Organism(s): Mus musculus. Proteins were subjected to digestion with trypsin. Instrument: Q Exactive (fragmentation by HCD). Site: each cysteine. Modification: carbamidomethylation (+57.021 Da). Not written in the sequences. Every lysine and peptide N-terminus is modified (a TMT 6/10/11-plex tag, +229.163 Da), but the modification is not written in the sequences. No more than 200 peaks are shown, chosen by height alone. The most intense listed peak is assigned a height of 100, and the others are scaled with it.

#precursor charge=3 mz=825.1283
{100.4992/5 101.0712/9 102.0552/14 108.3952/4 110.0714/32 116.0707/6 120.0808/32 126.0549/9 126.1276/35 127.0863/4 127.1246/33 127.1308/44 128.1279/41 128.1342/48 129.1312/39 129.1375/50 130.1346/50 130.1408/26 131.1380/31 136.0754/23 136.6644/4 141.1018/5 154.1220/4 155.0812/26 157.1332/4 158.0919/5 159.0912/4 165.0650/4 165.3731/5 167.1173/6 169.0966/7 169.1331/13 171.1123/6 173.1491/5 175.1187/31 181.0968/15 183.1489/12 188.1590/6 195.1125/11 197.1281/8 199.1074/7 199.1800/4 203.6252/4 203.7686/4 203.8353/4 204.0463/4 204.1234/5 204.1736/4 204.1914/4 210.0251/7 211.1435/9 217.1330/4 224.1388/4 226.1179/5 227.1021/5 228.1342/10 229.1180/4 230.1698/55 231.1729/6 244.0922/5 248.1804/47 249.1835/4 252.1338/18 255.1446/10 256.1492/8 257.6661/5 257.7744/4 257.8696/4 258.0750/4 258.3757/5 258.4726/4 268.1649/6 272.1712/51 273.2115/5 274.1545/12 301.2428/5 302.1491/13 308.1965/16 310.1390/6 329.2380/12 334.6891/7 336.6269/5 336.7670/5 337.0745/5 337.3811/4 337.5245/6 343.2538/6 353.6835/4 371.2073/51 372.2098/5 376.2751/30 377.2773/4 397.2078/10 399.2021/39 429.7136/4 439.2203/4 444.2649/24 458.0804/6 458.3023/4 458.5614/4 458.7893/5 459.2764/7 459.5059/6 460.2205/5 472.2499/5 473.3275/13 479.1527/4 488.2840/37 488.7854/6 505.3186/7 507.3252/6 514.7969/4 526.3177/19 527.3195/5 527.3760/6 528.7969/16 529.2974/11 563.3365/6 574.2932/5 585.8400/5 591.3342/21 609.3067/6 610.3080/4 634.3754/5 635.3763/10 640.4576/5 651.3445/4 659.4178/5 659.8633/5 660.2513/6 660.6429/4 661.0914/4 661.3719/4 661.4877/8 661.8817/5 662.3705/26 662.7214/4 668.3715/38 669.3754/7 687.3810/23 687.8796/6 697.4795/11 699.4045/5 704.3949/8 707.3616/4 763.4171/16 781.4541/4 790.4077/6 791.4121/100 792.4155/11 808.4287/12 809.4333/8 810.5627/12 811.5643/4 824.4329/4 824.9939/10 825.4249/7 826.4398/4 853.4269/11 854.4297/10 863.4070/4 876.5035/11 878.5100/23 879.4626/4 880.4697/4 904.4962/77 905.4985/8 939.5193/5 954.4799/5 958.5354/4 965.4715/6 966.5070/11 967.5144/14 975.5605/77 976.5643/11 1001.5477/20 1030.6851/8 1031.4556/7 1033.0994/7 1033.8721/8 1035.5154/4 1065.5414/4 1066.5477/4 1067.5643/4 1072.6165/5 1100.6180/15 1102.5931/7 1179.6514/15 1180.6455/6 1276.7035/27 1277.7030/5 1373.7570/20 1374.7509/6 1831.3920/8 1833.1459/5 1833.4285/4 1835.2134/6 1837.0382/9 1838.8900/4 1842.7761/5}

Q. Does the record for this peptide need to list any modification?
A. No modification to report.

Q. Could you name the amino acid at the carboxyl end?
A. Arginine [R].

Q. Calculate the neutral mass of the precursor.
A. 2472.363 Da, where the mass equals 3 times (m/z − 1.00728).

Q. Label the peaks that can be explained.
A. 175.1187 [y1]; 272.1712 [y2]; 668.3715 [y6]; 334.6891 [y6^2]; 781.4541 [y7]; 878.5100 [y8]; 975.5605 [y9]; 488.2840 [y9^2]; 1179.6514 [y11]; 1276.7035 [y12]; 1373.7570 [y13]; 687.3810 [y13^2]; 329.2380 [b1]; 444.2649 [b2]; 591.3342 [b3]; 662.3705 [b4]; 791.4121 [b5]; 904.4962 [b6]; 1001.5477 [b7]; 1100.6180 [b8]; 158.0919 [y1-NH3]; 255.1446 [y2-NH3]; 651.3445 [y6-NH3]; 958.5354 [y9-NH3]; 301.2428 [a1]; 563.3365 [a3]; 634.3754 [a4]; 763.4171 [a5]; 876.5035 [a6]; 1072.6165 [a8]; 127.0863 [int. PG-CO]; 155.0812 [int. PG]; 167.1173 [int. PP-CO]; 169.1331 [int. PV-CO]; 171.1123 [int. GL]; 183.1489 [int. LP-CO]; 195.1125 [int. PP]; 197.1281 [int. PV]; 199.1074 [int. EP-CO]; 211.1435 [int. LP]; 227.1021 [int. EP]; 252.1338 [int. PPG]; 268.1649 [int. IPG]; 302.1491 [int. PGF]; 308.1965 [int. PPI]; 397.2078 [int. PGLE]; 399.2021 [int. PPGF]; 102.0552 [immonium E]; 120.0808 [immonium F]; 230.1698 [cleaved tag]; 126.1276 [tag reporter]; 127.1246 [tag reporter]; 127.1308 [tag reporter]; 128.1279 [tag reporter]; 128.1342 [tag reporter]; 129.1312 [tag reporter]; 129.1375 [tag reporter]; 130.1346 [tag reporter]; 130.1408 [tag reporter]; 131.1380 [tag reporter]; 231.1729 [cleaved tag M+1]; 488.7854 [y9^2 M+1]; 669.3754 [y6 M+1]; 687.8796 [y13^2 M+1]; 792.4155 [b5 M+1]; 905.4985 [b6 M+1]; 976.5643 [y9 M+1]; 1180.6455 [y11 M+1]; 1277.7030 [y12 M+1]; 1374.7509 [y13 M+1]

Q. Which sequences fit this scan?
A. VDFAELPVPPGFPPIPGLEPR
Certainty: almost certain

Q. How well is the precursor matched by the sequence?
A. m/z calculated: 825.1279. Resulting error: +0.4 ppm.

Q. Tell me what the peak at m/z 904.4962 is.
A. That peak, m/z 904.4962, is b6: the first 6 residues (VDFAEL), charge 1+.

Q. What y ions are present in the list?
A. y1, y2, y6, y7, y8, y9, y11, y12 and y13.